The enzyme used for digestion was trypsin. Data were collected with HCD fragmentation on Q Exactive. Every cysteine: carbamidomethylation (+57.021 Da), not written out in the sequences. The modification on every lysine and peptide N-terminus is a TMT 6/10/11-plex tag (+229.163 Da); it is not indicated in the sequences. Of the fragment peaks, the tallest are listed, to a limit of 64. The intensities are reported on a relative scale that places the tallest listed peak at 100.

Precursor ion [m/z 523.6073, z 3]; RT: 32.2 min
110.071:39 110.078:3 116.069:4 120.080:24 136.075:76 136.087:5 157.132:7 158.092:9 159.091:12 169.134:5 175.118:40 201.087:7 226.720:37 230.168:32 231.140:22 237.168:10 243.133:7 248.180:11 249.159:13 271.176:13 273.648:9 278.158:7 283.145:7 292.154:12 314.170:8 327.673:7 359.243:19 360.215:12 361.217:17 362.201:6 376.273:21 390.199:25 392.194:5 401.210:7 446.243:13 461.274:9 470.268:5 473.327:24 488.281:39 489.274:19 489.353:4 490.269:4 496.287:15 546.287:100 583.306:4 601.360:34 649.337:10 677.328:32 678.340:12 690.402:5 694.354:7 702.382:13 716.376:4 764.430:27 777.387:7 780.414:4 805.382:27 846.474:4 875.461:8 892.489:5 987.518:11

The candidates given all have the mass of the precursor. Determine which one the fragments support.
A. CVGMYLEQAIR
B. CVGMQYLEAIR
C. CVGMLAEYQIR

Option B: CVGMQYLEAIR. Series b and y, matched ions: 7 for A, 11 for B and 6 for C.

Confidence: almost certain, 99%
Matched peaks: 175.12 is y1 +R; 359.24 is y3 +AI; 488.28 is y4 +E; 601.36 is y5 +L; 764.43 is y6 +Y; 892.49 is y7 +Q; 390.20 is b1 +C; 489.27 is b2 +V; 546.29 is b3 +G; 677.33 is b4 +M; 805.38 is b5 +Q; 158.09 is y1-NH3; 271.18 is y2-NH3; 136.09 is y2-NH3++; 470.27 is y4-H2O; 875.46 is y7-NH3; 362.20 is a1; 461.27 is a2; 649.34 is a4; 777.39 is a5; 201.09 is int(EA); 243.13 is int(LE); 314.17 is int(LEA); 136.08 is imm(Y); 230.17 is intact tag; 490.27 is b2 M+1; 678.34 is b4 M+1